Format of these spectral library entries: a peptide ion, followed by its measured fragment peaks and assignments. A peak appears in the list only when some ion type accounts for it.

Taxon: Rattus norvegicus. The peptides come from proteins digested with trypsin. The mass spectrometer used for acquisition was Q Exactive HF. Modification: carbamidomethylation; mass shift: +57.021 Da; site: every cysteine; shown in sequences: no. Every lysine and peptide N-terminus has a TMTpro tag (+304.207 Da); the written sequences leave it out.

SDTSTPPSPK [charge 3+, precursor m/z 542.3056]
• (157.097 10) [internal PS-CO]
• (167.081 2) [internal PS-H2O]
• (167.118 2) [internal PP-CO]
• (185.092 10) [internal PS]
• (195.113 5) [internal PP]
• (282.145 10) [internal PPS]
• (305.214 8) [tag ion]
• (392.246 6) [b1]
• (451.320 22) [y1]
• (507.273 23) [b2]
• (548.372 100) [y2]
• (580.325 3) [a3]
• (590.310 4) [b3-H2O]
• (608.321 14) [b3]
• (617.394 5) [y3-H2O]
• (635.404 25) [y3]
• (667.362 7) [a4]
• (677.342 22) [b4-H2O]
• (695.353 28) [b4]
• (714.447 3) [y4-H2O]
• (732.457 39) [y4]
• (768.406 16) [a5]
• (778.390 27) [b5-H2O]
• (796.400 24) [b5]
• (829.509 51) [y5]
Confidence in the match: 0.99

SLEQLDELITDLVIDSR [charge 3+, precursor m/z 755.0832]
• (158.092 2) [y1-NH3]
• (175.119 7) [y1]
• (197.128 4) [internal IT-H2O]
• (201.123 2) [internal LD-CO]
• (215.139 4) [internal IT]
• (217.082 3) [internal TD]
• (229.118 10) [internal LD]
• (240.098 4) [internal EQ-H2O]
• (243.134 3) [internal LE]
• (245.077 20) [internal DE]
• (245.124 3) [y2-NH3]
• (258.108 3) [internal EQ]
• (262.151 60) [y2]
• (312.155 3) [internal ITD-H2O]
• (328.186 2) [internal DLV]
• (330.166 9) [internal ITD]
• (340.150 5) [internal LDE-H2O]
• (357.176 7) [internal QLD]
• (358.161 11) [internal LDE]
• (360.151 3) [y3-NH3]
• (377.177 10) [y3]
• (392.246 11) [b1]
• (429.233 3) [internal TDLV]
• (443.250 2) [internal LITD]
• (473.234 2) [y4-NH3]
• (486.219 2) [internal EQLD]
• (487.319 3) [b2-H2O]
• (490.261 15) [y4]
• (505.330 30) [b2]
• (589.330 18) [y5]
• (606.378 3) [a3]
• (634.372 73) [b3]
• (702.414 34) [y6]
• (734.436 5) [a4]
• (744.419 5) [b4-H2O]
• (762.431 100) [b4]
• (817.440 34) [y7]
• (847.520 3) [a5]
• (858.488 2) [b5-NH3]
• (875.515 43) [b5]
• (900.476 5) [y8-H2O]
• (918.488 93) [y8]
• (973.513 2) [b6-NH3]
• (990.542 37) [b6]
• (1013.561 4) [y9-H2O]
• (1031.572 54) [y9]
• (1091.590 5) [a7]
• (1101.568 3) [b7-H2O]
• (1119.584 71) [b7]
• (1144.656 16) [y10]
• (1232.668 22) [b8]
• (1273.698 8) [y11]
• (1388.726 11) [y12]
• (1446.799 2) [b10]
Confidence in the match: 0.99